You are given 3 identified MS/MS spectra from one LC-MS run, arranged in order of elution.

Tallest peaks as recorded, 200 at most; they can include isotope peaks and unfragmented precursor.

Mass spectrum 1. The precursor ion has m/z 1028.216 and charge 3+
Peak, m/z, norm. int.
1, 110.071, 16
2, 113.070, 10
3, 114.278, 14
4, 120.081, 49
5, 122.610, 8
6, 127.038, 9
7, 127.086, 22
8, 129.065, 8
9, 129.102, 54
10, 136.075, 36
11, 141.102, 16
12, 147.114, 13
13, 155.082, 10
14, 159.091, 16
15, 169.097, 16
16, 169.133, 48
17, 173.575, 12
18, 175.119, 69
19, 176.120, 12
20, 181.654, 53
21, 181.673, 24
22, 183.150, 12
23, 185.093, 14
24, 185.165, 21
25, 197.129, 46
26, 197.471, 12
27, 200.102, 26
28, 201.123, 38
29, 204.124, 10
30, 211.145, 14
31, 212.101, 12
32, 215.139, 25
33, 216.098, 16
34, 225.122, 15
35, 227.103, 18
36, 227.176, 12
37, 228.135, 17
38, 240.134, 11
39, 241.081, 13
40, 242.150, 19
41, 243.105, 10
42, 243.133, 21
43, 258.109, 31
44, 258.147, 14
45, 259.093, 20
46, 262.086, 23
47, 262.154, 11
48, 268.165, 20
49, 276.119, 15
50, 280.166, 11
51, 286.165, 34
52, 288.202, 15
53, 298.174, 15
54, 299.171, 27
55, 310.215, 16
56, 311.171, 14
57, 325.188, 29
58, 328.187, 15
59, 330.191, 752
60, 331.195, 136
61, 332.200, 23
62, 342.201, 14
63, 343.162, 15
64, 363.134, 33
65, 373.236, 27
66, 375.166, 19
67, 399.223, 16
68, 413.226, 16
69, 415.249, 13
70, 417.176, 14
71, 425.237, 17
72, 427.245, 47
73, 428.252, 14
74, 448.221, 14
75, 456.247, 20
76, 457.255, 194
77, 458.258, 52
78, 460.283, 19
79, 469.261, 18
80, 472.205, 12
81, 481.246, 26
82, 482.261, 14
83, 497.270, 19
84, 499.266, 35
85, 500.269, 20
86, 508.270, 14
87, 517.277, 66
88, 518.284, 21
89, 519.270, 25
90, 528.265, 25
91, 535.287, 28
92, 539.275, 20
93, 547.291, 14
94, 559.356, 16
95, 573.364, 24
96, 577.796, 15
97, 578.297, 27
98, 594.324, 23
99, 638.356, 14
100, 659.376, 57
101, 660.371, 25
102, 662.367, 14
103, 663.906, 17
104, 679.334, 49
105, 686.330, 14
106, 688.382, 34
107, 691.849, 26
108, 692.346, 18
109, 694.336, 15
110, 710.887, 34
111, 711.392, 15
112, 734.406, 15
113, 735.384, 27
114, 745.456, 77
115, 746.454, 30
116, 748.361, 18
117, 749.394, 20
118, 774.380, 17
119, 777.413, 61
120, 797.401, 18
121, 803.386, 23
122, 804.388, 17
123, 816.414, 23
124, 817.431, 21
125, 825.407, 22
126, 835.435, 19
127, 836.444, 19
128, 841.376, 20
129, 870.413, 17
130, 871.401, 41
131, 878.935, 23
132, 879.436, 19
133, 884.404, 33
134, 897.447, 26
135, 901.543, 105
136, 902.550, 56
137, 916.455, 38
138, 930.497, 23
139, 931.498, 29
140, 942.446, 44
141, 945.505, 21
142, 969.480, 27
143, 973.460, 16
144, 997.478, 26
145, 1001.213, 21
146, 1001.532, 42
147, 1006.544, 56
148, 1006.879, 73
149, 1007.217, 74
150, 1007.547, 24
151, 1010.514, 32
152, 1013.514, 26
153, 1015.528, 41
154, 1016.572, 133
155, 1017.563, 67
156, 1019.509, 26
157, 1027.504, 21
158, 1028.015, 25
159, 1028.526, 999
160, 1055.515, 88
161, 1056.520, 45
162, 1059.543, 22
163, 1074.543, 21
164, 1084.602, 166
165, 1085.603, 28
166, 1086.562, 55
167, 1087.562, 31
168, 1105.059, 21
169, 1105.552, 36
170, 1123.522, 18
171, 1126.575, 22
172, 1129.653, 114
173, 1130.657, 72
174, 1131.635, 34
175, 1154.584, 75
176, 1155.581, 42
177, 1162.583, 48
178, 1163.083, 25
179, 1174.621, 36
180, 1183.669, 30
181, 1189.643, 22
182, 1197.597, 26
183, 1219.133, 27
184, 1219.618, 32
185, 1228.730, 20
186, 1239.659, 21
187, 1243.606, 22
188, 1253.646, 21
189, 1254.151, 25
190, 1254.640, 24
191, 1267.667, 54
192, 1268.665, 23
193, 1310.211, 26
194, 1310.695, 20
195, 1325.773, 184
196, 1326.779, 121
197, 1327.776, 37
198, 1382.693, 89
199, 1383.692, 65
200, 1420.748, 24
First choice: SATENRPDAIVLDINM(ox)PVLDGVSVVTALR isolated at M+1 - strong
Monoisotopic mass: 3080.6176 Da | Source protein: Transcriptional regulatory protein PrrA (prrA, P9WGM1)
Matched peaks:
ion	m/z
y13	1325.773
y10	1016.572
y13 isotope	1326.779
y11	1129.653
y9	901.543
b13	1382.693
b10	1055.515
y7	745.456
b11	1154.584
parent-64^3+ 2nd isotope	1007.217
parent-64^3+ isotope	1006.879
y11 isotope	1130.657
y1	175.119
b13 isotope	1383.692
parent-64^3+	1006.544
y9 isotope	902.550
b12	1267.667
b10 isotope	1056.520
b9	942.446
b11 isotope	1155.581
b8	871.401
y13 2nd isotope	1327.776
y7 isotope	746.454
b11^2+ isotope	578.297
y7^2+	373.236
b13^2+	691.849
b10^2+	528.265
b24-17^2+ isotope	1254.151
parent-64^3+ 3rd isotope	1007.547
b12 isotope	1268.665
b16^2+	878.935
b24-17^2+	1253.646
LDIN internal	456.247
y12	1228.730
b16^2+ isotope	879.436
y4	460.283
b13^2+ isotope	692.346
PVLD internal	425.237
b16-17^2+	870.413
DAIV internal	399.223
y5	559.356
PVL internal	310.215
DIN internal	343.162
y2	288.202
b11^2+	577.796
VLD internal	328.187
LDI internal	342.201
PVLDG internal	482.261
y1 isotope	176.120

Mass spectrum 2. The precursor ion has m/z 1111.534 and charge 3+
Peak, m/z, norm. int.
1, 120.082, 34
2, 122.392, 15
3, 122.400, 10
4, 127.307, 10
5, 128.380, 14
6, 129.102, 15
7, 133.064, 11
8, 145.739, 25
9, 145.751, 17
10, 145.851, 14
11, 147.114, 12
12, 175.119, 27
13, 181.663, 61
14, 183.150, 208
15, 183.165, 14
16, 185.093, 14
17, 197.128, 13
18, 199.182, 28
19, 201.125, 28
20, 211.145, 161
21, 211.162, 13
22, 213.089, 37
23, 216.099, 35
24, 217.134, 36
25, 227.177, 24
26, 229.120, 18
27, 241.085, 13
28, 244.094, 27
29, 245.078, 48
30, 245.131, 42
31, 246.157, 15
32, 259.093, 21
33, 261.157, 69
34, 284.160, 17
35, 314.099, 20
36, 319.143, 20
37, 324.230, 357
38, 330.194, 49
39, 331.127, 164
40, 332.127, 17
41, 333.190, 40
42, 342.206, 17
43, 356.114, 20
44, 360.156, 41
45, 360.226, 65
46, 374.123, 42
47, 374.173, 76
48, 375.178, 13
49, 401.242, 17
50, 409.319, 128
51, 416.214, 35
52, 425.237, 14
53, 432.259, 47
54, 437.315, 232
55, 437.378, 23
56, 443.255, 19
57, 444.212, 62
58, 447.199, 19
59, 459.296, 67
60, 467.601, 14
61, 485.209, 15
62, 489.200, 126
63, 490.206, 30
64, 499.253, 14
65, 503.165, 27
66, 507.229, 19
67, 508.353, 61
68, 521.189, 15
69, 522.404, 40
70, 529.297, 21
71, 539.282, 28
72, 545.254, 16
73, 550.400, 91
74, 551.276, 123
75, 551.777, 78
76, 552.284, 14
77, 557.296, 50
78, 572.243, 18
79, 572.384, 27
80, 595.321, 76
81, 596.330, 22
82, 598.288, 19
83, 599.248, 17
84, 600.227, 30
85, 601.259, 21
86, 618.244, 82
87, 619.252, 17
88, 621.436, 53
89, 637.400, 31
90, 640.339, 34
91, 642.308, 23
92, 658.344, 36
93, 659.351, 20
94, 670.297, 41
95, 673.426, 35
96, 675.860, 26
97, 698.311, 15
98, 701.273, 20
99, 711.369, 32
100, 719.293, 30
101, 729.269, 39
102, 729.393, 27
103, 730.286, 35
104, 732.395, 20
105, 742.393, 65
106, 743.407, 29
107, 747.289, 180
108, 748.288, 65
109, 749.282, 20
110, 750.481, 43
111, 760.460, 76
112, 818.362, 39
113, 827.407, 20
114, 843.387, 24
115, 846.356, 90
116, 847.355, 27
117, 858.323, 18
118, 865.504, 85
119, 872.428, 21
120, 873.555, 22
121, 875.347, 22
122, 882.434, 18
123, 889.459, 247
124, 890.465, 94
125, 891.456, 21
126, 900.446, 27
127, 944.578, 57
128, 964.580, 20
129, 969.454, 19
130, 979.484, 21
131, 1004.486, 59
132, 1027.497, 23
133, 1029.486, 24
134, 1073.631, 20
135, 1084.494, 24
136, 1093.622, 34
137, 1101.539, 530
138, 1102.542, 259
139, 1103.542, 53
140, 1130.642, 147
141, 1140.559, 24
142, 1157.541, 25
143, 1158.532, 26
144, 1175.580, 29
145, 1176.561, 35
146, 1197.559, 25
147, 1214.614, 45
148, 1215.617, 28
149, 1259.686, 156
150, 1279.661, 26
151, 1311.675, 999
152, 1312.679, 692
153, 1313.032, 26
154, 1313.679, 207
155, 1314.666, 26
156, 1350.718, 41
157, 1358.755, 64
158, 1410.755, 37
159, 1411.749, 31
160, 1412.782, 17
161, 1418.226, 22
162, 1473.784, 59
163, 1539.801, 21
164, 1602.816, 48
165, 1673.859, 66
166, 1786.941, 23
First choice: SQDLLTANGFQPFEDEEVPLPDFFYVSAR isolated at M+1 - very strong
Monoisotopic mass: 3330.5721 Da | Source protein: Putative S-adenosyl-L-methionine-dependent methyltransferase Rv0726c (Rv0726c, P9WFI7)
Matched peaks:
ion	m/z
y11	1311.675
y11 isotope	1312.679
y9	1101.539
y9 isotope	1102.542
y7	889.459
PL-28 internal	183.150
y11 2nd isotope	1313.679
PFEDEE internal	747.289
b3	331.127
PL internal	211.145
PFED internal	489.200
y9^2+	551.276
y7 isotope	890.465
PFEDE internal	618.244
y9^2+ isotope	551.777
y5	595.321
PFE internal	374.173
y6	742.393
PFEDEE internal isotope	748.288
b4	444.212
y8	1004.486
y9 2nd isotope	1103.542
b5	557.296
ED internal	245.078
y4	432.259
y10	1214.614
EDE internal	374.123
PF internal	245.131
PDF internal	360.156
y3	333.190
PD internal	213.089
y12	1410.755
b6	658.344
PF-28 internal	217.134
a4	416.214
b2	216.099
b6-18	640.339
imm F	120.082
b7-18	711.369
y12 isotope	1411.749
PFED internal isotope	490.206
b11	1175.580
b5-18	539.282
DL-28 internal	201.125
y10 isotope	1215.617
LL-28 internal	199.182
y1	175.119
b9	900.446
EDEE internal	503.165
QD internal	244.094
b7	729.393
b11-17	1158.532
LL internal	227.177
y5 isotope	596.330
y13	1539.801
EE internal	259.093
a5	529.297
y7-17	872.428
EDE-18 internal	356.114
b6 isotope	659.351
NGF internal	319.143
b3-17	314.099
NGFQ internal	447.199
DLLT internal	443.255
PDFF internal	507.229
b9-18	882.434
DL internal	229.120
PFEDE internal isotope	619.252
b3 isotope	332.127
DLL internal	342.206
y2	246.157
FEDE internal	521.189
y9^2+ 2nd isotope	552.284
PD-28 internal	185.093
VP internal	197.128
EE-18 internal	241.085
PFE internal isotope	375.178

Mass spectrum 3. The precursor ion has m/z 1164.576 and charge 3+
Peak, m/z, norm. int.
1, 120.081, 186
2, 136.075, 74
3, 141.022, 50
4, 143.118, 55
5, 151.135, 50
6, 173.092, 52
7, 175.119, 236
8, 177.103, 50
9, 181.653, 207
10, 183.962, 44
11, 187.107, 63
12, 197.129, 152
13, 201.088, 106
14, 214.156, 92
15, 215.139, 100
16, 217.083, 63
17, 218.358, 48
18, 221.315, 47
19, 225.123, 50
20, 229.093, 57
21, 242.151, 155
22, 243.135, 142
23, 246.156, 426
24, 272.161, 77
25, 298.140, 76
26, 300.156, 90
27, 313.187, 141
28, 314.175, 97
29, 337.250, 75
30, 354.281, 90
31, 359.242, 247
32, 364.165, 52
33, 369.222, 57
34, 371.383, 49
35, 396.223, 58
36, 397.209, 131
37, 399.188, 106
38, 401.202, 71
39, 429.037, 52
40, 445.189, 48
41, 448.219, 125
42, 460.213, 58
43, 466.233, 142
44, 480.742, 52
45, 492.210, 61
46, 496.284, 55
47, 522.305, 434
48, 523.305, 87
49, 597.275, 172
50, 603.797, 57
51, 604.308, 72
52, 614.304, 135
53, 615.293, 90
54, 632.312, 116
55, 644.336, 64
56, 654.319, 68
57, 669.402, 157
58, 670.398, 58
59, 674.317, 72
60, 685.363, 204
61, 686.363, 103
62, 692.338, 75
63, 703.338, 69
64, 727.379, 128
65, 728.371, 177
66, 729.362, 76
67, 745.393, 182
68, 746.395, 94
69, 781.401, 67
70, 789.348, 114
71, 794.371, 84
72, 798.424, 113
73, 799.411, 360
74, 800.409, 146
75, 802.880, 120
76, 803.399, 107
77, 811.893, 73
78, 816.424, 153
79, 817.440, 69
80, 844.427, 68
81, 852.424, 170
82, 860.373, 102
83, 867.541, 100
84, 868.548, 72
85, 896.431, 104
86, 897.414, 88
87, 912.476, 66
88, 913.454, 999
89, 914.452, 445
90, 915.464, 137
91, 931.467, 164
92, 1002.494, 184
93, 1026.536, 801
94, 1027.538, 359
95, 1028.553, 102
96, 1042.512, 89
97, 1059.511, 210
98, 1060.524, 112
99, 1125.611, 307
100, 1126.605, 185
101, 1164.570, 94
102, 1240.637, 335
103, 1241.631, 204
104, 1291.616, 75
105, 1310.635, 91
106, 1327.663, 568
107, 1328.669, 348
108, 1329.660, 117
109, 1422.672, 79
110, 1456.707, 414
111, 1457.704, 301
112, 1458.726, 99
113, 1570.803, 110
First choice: QLATSMLADAGFTDVTVAEIESDVLNNYYIAR isolated at M+1 - very strong
Monoisotopic mass: 3489.6974 Da | Source protein: S-adenosylmethionine-dependent methyltransferase Rv2258c (Rv2258c, O53532)
Matched peaks:
ion	m/z
y7	913.454
y8	1026.536
y11	1327.663
y7 isotope	914.452
y4	522.305
y2	246.156
y12	1456.707
y6	799.411
y8 isotope	1027.538
y11 isotope	1328.669
y10	1240.637
y9	1125.611
y12 isotope	1457.704
y3	359.242
y1	175.119
b11	1059.511
y5	685.363
y10 isotope	1241.631
imm F	120.081
y9 isotope	1126.605
b10	1002.494
b7	745.393
b7-17	728.371
b9	931.467
b2	242.151
b8	816.424
y6 isotope	800.409
EI internal	243.135
b3	313.187
y7 2nd isotope	915.464
b6-18	614.304
b4-17	397.209
b7-18	727.379
b6	632.312
b8-18	798.424
AE internal	201.088
y7-17	896.431
y5 isotope	686.363
EI-28 internal	215.139
b7 isotope	746.395
a2	214.156
y11-17	1310.635
LAD internal	300.156
y4 isotope	523.305
b14	1422.672
TVA internal	272.161
imm Y	136.075
TVAE internal	401.202
TD internal	217.083
b4-18	396.223
NN internal	229.093
AT internal	173.092
b2-17	225.123

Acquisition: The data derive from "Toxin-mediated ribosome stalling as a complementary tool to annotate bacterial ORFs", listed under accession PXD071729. Sample organism: Mycobacterium tuberculosis H37Rv. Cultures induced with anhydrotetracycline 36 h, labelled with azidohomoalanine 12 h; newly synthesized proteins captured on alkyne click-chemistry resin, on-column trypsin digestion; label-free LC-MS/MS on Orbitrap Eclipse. The proteins were cleaved with trypsin. The experiment used Orbitrap Eclipse as its mass spectrometer.